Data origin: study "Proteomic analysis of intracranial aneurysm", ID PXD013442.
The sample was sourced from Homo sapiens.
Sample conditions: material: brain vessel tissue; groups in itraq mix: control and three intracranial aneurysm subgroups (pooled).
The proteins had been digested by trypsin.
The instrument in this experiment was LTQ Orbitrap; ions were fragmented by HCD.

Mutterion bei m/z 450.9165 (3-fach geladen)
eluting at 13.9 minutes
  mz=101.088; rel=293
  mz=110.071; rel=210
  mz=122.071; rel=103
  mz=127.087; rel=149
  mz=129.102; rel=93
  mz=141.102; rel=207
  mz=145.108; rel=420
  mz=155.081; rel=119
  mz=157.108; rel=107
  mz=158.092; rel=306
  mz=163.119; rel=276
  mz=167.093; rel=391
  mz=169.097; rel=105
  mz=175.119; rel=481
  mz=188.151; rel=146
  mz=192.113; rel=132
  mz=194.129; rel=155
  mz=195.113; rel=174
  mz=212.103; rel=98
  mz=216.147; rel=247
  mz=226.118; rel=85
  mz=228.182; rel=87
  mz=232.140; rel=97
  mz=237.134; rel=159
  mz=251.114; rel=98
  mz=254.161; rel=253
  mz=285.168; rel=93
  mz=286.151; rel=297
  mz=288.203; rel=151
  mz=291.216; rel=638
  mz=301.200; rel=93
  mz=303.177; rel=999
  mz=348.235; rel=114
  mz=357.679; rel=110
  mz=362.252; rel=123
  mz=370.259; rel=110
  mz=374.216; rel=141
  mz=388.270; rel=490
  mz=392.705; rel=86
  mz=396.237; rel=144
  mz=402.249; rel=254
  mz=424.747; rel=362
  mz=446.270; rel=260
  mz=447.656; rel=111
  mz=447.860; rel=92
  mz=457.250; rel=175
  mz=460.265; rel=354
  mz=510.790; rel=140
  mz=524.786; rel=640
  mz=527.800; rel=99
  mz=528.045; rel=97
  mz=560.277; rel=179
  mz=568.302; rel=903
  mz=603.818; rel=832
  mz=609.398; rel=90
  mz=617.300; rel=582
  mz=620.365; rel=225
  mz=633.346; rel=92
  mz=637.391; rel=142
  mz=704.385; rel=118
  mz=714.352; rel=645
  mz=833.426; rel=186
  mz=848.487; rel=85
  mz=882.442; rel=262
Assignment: (+144.10)-APRPAPGGAEQR
Est. probability: 0.99
Modifications: an iTRAQ 4-plex tag on the N-terminus | Formula: C54[13C]3H95N20[15N]O17 | Mass error: -0.7 ppm | Share of listed intensity explained: 57% | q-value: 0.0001 | Protein match: Endonuclease domain-containing 1 protein (ENDOD1, O94919) | Location: 83-94 | Species: Homo sapiens | Order not fixed by the main ion series: P2-R3, P4-A5
Ion assignments: y1+ (175.119); y2+ (303.177); y5+ (560.277); y6+ (617.300); y7+ (714.352); y7++ (357.679); y9+ (882.442); y11++ (568.302); b1+ (216.147); b5+ (637.391); b7++ (396.237); b8+ (848.487); b8++ (424.747); b9++ (460.265); b10++ (524.786); y1-H2O+ (157.108); y1-NH3+ (158.092); y2-H2O+ (285.168); y2-NH3+ (286.151); b5-NH3+ (620.365); a1+ (188.151); a5+ (609.398); internal-PG-CO (127.087); internal-PA-CO (141.102); internal-PG (155.081); internal-PA (169.097); internal-PGG (212.103); internal-APG (226.118); internal-PR (254.161); intact tag (145.108)